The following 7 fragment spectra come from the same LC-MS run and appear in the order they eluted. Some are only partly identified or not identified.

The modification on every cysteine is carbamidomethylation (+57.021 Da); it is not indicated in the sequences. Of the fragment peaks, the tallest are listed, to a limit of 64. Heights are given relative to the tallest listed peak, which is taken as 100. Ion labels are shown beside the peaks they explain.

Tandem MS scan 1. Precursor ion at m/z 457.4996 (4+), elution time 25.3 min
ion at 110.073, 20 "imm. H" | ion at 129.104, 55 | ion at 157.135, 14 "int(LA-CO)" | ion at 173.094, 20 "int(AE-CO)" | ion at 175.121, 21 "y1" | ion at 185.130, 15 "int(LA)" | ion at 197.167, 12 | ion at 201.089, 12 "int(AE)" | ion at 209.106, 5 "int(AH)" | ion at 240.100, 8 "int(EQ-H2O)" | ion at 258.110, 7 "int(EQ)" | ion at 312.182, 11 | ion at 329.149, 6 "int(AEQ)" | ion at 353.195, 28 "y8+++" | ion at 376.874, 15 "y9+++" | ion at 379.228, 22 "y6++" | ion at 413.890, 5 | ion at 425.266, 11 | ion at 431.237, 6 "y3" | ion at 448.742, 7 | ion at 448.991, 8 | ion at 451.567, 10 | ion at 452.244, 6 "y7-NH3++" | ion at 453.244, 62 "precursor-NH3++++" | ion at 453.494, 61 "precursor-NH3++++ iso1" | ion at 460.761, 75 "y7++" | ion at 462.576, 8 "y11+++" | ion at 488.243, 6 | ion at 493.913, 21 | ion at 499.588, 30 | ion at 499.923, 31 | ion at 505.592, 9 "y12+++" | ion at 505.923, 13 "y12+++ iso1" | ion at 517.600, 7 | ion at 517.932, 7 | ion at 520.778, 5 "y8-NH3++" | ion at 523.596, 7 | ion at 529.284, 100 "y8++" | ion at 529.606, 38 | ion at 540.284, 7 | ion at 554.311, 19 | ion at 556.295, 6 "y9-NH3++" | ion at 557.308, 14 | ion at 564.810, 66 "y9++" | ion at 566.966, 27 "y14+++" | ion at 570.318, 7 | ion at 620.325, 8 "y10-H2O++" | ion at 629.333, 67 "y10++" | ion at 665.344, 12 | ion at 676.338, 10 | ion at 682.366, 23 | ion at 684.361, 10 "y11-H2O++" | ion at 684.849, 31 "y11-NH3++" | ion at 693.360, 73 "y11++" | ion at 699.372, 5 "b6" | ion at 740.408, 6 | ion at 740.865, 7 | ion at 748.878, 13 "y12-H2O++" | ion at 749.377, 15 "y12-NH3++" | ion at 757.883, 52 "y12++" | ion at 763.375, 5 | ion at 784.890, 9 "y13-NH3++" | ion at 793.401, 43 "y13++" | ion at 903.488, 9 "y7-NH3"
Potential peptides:
* KLAEQEAHYAVRQQR (near certain, 99%)
Share of listed intensity explained: 72%
Species: Homo sapiens
Measured neutral mass: 1825.969 Da

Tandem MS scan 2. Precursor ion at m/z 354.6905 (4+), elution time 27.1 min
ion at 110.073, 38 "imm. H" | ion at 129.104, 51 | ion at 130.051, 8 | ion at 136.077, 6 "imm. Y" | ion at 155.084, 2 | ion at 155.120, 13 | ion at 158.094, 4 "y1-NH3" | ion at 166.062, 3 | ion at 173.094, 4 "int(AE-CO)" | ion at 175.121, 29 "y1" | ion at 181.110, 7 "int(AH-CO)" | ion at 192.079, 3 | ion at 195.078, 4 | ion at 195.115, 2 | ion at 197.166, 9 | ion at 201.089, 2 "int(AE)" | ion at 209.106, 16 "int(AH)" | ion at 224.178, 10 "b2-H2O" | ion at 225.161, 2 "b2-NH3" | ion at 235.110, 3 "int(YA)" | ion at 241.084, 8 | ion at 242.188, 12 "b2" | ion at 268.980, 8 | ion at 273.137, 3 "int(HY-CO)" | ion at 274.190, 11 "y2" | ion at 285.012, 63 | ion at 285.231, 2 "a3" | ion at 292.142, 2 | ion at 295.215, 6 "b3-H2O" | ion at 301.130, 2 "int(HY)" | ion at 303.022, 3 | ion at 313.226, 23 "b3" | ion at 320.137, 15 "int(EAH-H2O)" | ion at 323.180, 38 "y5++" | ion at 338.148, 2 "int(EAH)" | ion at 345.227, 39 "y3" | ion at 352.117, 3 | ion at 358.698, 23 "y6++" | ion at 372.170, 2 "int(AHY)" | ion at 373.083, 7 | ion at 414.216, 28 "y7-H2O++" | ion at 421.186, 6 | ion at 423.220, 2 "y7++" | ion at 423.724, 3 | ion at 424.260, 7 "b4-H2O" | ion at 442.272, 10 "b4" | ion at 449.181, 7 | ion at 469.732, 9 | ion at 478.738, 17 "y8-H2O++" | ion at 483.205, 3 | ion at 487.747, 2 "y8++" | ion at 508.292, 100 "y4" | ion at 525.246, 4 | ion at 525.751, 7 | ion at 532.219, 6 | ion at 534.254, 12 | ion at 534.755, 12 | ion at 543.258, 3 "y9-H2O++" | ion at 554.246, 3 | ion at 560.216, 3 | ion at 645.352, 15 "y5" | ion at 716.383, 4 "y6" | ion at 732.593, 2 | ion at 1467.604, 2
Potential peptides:
* KLAEQ(+0.98)EAHYAVR (near certain, 99%)
Share of listed intensity explained: 64%
Species: Homo sapiens
Measured neutral mass: 1414.733 Da

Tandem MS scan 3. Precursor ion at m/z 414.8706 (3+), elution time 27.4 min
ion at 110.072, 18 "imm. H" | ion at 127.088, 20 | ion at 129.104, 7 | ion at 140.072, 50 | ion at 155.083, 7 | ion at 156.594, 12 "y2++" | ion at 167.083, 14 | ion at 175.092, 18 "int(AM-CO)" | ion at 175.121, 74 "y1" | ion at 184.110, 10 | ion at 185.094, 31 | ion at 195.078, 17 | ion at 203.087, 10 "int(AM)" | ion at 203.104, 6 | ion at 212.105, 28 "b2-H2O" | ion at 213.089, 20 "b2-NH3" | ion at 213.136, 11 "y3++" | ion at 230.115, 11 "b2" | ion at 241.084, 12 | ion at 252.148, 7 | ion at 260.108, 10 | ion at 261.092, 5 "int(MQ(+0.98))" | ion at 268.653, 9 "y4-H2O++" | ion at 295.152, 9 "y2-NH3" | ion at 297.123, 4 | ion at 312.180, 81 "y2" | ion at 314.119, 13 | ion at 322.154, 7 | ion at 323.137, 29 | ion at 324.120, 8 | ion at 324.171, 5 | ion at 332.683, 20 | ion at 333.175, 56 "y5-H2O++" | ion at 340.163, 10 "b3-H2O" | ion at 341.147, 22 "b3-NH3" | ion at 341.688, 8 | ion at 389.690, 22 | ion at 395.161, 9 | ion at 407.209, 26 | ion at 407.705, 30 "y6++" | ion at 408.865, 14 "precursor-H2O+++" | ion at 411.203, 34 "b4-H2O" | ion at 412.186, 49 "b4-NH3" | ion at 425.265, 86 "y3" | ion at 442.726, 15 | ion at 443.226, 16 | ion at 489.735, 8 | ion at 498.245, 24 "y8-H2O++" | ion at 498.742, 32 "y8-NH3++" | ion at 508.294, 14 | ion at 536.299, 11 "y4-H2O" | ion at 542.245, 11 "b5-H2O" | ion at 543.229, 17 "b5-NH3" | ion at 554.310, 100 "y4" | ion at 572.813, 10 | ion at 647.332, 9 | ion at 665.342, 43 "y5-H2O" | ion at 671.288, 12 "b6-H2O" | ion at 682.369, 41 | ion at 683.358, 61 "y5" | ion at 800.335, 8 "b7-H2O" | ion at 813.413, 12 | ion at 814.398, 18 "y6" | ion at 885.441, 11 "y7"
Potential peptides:
* QTQAMQ(+0.98)ELHR (toss-up, 55%)
* QTQ(+0.98)AMQELHR (long shot, 25%)
* QTQAMQELHR at M+1 (long shot, 15%)
Species: Homo sapiens
Measured neutral mass: 1241.590 Da

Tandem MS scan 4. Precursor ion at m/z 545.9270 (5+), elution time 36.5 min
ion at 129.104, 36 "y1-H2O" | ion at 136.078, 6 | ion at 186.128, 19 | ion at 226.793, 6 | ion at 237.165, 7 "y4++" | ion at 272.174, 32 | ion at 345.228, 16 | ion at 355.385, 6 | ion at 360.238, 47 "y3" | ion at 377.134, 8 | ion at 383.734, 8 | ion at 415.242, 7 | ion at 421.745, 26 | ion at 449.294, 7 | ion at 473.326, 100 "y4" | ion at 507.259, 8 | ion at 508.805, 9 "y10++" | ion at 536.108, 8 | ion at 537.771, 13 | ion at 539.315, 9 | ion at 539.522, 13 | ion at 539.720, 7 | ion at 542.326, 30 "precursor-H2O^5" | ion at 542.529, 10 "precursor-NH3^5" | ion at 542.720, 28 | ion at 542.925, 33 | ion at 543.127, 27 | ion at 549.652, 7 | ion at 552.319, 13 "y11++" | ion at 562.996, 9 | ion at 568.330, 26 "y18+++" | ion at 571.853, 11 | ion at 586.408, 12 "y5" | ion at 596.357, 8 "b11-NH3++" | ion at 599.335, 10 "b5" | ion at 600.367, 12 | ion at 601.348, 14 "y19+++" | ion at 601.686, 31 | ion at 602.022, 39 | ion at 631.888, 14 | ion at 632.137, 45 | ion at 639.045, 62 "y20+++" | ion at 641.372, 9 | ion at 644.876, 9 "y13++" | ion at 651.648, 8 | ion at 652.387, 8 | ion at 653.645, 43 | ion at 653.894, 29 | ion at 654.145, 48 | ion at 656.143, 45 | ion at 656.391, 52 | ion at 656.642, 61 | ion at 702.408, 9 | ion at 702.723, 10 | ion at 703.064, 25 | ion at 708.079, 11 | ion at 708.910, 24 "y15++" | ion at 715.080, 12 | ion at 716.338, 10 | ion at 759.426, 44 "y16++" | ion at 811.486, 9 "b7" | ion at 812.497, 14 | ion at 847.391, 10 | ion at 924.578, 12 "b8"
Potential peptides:
* NSQLRIVLVGKTGAGKSATGNSILGRK (very likely, 90%)
Share of listed intensity explained: 36%
Species: Homo sapiens
Measured neutral mass: 2724.599 Da

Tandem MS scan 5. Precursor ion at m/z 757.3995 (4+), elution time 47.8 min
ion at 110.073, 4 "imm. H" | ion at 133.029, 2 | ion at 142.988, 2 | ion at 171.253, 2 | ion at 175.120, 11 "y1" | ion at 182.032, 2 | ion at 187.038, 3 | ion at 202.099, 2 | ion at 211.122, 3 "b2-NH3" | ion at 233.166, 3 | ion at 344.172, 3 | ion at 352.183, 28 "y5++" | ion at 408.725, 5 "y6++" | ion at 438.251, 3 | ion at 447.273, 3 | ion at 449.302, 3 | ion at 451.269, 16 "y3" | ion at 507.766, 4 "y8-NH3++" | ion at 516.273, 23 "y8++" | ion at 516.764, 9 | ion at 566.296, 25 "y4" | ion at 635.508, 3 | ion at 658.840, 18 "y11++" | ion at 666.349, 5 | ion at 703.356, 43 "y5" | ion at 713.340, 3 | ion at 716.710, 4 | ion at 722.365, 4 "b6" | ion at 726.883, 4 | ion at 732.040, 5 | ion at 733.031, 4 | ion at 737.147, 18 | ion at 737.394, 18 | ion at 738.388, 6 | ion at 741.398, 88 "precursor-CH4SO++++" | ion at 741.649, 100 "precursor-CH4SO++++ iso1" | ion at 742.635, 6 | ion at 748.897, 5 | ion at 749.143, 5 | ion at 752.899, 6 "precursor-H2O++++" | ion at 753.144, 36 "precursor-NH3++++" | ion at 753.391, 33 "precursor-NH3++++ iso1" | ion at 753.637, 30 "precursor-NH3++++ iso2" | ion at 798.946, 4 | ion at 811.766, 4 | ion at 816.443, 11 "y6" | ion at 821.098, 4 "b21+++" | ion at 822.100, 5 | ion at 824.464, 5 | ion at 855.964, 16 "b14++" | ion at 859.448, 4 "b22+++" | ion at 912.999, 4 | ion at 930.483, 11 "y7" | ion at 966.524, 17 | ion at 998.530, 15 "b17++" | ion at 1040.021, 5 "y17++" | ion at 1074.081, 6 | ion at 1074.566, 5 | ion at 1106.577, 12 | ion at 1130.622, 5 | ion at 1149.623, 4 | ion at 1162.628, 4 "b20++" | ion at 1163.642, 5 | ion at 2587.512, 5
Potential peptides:
* ARSFM(+15.99)ILIFTRKDDLGDTNLHDYLR (very likely, 90%)
Share of listed intensity explained: 73%
Species: Homo sapiens
Measured neutral mass: 3025.569 Da

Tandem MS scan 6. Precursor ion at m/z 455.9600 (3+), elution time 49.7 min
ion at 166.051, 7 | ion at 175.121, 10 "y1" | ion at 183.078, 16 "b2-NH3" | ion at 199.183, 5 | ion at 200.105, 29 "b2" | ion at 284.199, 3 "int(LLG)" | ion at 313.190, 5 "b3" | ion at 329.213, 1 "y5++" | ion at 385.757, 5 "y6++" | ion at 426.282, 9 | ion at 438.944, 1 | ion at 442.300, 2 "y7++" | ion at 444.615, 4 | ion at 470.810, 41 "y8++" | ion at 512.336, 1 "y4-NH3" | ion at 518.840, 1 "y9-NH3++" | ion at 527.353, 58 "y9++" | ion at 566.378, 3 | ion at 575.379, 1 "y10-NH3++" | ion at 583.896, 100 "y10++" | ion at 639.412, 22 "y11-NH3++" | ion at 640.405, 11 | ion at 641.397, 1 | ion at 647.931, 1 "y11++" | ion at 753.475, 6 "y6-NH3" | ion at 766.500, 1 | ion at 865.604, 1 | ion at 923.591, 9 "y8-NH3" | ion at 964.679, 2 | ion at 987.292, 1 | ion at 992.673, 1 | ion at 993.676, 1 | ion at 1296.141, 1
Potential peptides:
* AQLLGLIQRVVR (very likely, 90%)
Share of listed intensity explained: 86%
Species: Homo sapiens
Measured neutral mass: 1364.858 Da

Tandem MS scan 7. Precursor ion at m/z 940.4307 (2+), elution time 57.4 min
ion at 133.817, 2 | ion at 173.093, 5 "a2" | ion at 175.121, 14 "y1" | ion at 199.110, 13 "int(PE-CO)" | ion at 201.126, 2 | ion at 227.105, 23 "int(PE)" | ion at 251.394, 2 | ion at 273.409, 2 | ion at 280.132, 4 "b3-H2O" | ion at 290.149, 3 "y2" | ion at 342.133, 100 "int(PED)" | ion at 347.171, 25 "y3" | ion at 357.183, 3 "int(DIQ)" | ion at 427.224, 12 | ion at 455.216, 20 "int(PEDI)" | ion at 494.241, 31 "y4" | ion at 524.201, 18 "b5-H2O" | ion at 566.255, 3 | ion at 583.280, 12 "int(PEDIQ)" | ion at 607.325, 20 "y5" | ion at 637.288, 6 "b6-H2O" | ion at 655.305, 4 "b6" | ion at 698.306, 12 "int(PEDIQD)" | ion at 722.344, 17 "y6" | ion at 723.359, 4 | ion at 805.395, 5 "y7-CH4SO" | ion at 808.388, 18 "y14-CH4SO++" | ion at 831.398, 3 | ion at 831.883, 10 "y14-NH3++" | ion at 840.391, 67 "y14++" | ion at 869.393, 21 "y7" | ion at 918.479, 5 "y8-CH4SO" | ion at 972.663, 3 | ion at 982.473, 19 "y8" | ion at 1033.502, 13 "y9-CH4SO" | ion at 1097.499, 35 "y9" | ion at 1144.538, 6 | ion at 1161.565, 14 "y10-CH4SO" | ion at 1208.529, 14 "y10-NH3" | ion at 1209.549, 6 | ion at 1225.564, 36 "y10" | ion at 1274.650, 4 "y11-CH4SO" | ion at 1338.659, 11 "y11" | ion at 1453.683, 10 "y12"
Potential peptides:
* EAPEDIQDLM(+15.99)DIFGDR (near certain, 99%)
Share of listed intensity explained: 93%
Species: Homo sapiens
Measured neutral mass: 1878.847 Da

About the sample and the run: The sample derives from Homo sapiens. Digestion protease: trypsin. The experiment used HCD for fragmentation.